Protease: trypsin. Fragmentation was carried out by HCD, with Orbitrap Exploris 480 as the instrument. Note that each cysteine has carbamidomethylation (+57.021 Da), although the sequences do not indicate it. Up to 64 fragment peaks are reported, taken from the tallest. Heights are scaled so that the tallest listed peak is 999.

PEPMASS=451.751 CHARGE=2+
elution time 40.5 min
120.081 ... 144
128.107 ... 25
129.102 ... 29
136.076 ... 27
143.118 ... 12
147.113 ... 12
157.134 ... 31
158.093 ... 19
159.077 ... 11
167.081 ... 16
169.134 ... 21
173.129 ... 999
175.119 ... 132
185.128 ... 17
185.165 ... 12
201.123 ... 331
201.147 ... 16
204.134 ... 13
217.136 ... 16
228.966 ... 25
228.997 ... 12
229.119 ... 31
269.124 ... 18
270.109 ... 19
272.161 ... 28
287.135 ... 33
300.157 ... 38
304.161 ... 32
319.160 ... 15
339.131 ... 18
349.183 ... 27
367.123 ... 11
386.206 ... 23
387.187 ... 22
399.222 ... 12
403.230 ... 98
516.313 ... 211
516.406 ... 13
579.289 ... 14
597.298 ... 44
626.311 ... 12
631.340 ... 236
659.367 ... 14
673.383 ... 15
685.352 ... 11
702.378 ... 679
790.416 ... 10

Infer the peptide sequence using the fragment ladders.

Taking the precursor at m/z 451.751 with its charge of 2+, we get a neutral mass of 901.487 Da.

The y ions, taken from the C-terminus, build up from water plus a proton (19.018):
y1 175.119: +156.101 = R
y2 304.161: +129.042 = E
y3 403.230: +99.069 = V
y4 516.313: +113.083 = L/I
y5 631.340: +115.027 = D
y6 702.378: +71.038 = A
Difference between MH+ and the last y ion: 200.12 = possibly L/I + S, or T + V

b ions in order from the N-terminus, measured from a proton (1.007):
b2 201.123: +200.116 = possibly L/I + S, or T + V
b3 272.161: +71.038 = A
b4 387.187: +115.026 = D

Putting the steps together: {200.116}ADLVER. This is not a full sequence. L stands for leucine or isoleucine, which have the same mass.

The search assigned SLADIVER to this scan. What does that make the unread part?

200.116 = SL (calculated 200.116)
Whole peptide: calculated 901.487 Da, measured 901.487.

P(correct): 99%
Annotation: [(157.134, "internal LA-28"), (158.093, "y1-17"), (173.129, "a2"), (175.119, "y1"), (185.128, "internal LA"), (201.123, "b2"), (229.119, "internal DI"), (272.161, "b3"), (287.135, "y2-17"), (300.157, "internal LAD"), (304.161, "y2"), (386.206, "y3-17"), (387.187, "b4"), (399.222, "internal ADIV"), (403.230, "y3"), (516.313, "y4"), (631.340, "y5"), (685.352, "y6-17"), (702.378, "y6")]